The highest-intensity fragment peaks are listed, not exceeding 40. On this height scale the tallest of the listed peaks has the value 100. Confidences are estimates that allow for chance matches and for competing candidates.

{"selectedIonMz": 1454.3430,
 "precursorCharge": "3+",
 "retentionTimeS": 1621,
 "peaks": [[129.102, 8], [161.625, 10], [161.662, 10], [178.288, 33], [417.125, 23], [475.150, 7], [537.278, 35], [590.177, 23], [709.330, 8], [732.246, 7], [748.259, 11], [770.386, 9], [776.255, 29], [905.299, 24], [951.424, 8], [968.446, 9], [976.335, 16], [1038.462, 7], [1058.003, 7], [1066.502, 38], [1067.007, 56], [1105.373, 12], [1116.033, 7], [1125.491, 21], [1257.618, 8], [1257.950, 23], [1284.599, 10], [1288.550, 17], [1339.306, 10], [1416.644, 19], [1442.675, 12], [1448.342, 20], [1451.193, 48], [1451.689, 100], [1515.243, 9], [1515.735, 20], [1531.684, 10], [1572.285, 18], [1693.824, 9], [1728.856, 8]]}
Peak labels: -
Proposed sequence: unassigned
Precursor neutral mass: 4360.007 Da

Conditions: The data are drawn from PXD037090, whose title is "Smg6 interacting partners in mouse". Sample: Mus musculus. Conditions of this sample: material: chromatoid body from testis; genotype: control (Smg6 floxed, Ngn3-Cre negative); extract: DDX4 immunoprecipitation (chromatoid body isolation). Proteolysis was carried out with trypsin. Fragmentation by HCD; spectra measured on LTQ Orbitrap Elite.